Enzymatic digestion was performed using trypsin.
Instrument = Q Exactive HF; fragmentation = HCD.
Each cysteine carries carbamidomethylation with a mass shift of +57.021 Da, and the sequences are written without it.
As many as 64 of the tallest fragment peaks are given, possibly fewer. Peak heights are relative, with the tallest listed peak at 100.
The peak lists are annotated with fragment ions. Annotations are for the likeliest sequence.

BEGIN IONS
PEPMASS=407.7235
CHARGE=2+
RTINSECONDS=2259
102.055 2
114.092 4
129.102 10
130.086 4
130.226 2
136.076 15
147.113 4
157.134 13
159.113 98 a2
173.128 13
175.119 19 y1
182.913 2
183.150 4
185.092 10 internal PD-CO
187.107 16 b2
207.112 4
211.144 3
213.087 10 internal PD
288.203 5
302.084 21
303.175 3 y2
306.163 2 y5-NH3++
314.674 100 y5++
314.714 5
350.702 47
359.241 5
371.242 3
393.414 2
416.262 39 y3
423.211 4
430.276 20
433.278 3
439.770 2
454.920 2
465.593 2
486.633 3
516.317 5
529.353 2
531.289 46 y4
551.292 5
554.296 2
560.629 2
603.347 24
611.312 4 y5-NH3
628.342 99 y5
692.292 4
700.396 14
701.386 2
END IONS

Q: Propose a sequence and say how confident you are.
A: SVPDLQR (very high, 99%)

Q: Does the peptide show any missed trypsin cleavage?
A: None present.